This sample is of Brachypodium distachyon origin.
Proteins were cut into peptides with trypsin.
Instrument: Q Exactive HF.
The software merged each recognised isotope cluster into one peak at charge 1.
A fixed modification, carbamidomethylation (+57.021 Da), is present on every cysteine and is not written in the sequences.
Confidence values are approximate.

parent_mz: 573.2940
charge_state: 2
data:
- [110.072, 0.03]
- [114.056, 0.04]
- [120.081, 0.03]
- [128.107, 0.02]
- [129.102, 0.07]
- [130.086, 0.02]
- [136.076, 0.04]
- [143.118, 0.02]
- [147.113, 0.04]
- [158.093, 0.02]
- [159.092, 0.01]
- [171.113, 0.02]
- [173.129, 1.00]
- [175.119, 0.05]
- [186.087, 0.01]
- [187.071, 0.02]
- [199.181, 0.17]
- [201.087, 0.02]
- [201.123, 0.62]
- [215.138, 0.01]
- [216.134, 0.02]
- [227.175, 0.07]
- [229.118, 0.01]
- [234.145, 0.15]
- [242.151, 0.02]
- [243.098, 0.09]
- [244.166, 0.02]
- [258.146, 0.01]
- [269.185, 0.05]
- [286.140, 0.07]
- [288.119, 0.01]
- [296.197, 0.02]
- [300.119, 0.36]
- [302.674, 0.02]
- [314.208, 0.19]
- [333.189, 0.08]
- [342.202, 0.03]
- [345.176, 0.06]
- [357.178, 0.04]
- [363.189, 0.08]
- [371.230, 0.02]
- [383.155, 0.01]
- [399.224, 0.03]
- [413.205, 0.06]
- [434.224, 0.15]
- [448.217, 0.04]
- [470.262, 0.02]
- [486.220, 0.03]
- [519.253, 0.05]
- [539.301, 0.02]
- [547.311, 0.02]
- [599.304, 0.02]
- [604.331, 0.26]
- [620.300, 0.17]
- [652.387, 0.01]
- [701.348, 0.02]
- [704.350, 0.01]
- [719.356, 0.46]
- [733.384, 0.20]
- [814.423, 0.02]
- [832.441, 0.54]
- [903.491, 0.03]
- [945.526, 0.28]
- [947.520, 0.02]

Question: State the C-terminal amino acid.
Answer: Residue: arginine (R).

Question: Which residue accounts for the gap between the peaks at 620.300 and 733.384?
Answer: The observed gap, 113.084, agrees with the residue mass of leucine or isoleucine (L/I), 113.084.

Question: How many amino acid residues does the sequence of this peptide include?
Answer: Peptide length = 11 residues.

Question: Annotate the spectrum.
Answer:
300.119 b3
733.384 y7
620.300 y6
243.098 b2
333.189 y3
413.205 b4
175.119 y1
519.253 y5
114.056 b1
448.217 y4
903.491 y9
158.093 y1-17

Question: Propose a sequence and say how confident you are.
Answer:
* [Acetyl]-AEGLLTADSAR [very strong, 99%]

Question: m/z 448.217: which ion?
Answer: m/z: 448.217 | Ion: y4 | Description: the last 4 residues (DSAR), charge 1+